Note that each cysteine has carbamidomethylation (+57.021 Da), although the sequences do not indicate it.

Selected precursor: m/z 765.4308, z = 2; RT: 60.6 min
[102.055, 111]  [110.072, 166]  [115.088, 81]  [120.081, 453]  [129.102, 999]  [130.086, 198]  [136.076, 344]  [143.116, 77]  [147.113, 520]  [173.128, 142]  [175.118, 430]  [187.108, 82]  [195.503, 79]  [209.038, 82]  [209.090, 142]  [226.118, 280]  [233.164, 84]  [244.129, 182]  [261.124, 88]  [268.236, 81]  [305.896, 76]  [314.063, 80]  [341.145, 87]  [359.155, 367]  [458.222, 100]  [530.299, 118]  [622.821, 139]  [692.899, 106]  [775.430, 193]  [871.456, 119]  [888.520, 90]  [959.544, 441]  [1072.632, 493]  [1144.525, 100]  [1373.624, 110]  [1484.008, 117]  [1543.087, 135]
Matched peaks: y1 175.118, y7 775.430, y8 888.520, y9 959.544, y10 1072.632, b2 244.129, b3 359.155, b4 458.222, b2-H2O 226.118, b3-H2O 341.145, Imm-E 102.055
ID: DKDVLAITESIVAR
Estimated confidence: high, 99%
Formula: C66H116N18O23
Monoisotopic mass: 1528.8461 Da
Error: +0.6 ppm
Intensity explained: 37%
Bond coverage: 7 of 13
From protein: F420-0--gamma-glutamyl ligase (FUT82_04200, A0A0B7GWU1)
Order not shown by the fragments: D1-K2, T8-A13

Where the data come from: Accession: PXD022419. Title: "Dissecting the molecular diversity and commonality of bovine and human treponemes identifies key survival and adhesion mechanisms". Sample conditions: material: cell pellet. The proteins had been digested by trypsin. MS instrument: Q Exactive.